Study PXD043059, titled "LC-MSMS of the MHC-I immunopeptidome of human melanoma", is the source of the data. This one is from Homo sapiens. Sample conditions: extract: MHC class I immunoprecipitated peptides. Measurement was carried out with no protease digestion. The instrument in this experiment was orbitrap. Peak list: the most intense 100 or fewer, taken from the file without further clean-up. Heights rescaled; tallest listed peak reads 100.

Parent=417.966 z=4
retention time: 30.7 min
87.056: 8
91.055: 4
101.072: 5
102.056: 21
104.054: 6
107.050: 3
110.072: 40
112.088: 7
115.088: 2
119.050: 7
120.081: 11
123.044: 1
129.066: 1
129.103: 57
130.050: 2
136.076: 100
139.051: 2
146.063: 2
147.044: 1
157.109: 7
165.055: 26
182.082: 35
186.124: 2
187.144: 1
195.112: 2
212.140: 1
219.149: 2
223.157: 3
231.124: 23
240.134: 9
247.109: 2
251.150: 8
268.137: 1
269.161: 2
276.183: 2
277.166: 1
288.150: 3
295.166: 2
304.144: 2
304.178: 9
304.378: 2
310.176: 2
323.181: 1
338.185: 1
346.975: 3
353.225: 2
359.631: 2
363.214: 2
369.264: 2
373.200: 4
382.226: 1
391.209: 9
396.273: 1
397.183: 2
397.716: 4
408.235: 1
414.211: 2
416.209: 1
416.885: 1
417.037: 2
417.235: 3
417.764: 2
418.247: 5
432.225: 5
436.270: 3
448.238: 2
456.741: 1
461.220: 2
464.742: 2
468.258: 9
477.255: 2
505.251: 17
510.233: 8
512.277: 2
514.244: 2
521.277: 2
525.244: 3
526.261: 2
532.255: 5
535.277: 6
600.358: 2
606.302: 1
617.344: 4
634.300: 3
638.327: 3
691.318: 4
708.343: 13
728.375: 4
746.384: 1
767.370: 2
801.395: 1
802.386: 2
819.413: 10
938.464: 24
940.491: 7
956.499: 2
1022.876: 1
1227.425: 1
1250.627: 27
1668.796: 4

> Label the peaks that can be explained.
imm(E) = 102.06, imm(M) = 104.05, imm(R-NH3) = 112.09, imm(Y) = 136.08, y1 = 182.08, y4-NH3++ = 247.11, b2 = 304.14, b4-CH4SO = 468.26, y4 = 510.23, b4-H2O = 514.24, b4 = 532.26, y5 = 638.33, y6 = 767.37

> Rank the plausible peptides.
{"RM(+15.99)LDEKIEKGRDY": "98%"}

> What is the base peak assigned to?
Ion: imm(Y). m/z: 136.076. Corresponds to the immonium ion of tyrosine.

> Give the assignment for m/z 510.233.
Peak at m/z 510.233, assigned y4: the last 4 residues (GRDY), charge 1+.

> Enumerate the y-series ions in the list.
y1, y4, y5 and y6.